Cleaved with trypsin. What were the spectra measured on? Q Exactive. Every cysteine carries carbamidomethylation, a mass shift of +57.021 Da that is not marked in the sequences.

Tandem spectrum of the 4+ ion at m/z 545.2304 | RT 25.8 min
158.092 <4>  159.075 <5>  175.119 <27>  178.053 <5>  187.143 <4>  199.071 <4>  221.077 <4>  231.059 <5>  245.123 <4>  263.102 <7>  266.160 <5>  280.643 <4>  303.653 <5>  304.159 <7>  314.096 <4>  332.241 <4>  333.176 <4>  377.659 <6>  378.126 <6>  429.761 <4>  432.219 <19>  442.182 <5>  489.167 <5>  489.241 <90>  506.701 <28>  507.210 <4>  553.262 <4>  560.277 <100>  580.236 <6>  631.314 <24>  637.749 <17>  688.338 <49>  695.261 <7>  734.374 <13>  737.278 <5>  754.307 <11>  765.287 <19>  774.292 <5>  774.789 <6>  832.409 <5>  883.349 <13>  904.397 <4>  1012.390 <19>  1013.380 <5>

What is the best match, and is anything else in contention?
KHGGGDSDEEFDDTGAAGQER
Confidence: near certain, 99%
Other candidates: -

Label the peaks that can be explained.
560.277: y_5 | 489.241: y_4 | 688.338: y_7 | 506.701: b_10²⁺ | 175.119: y_1 | 631.314: y_6 | 765.287: b_15-H2O²⁺ | 432.219: y_3 | 1012.390: b_10 | 637.749: b_12²⁺ | 883.349: b_9 | 754.307: b_8 | 695.261: b_13²⁺ | 304.159: y_2 | 263.102: FD internal | 377.659: b_8²⁺ | 580.236: b_11²⁺ | 774.789: b_15²⁺ iso1 | 378.126: FDD internal | 231.059: DD internal | 774.292: b_15²⁺ | 159.075: TG internal | 442.182: b_9²⁺ | 737.278: b_8-NH3 | 266.160: b_2 | 904.397: y_9 | 245.123: y_4²⁺ | 158.092: y_1-NH3 | 280.643: y_5²⁺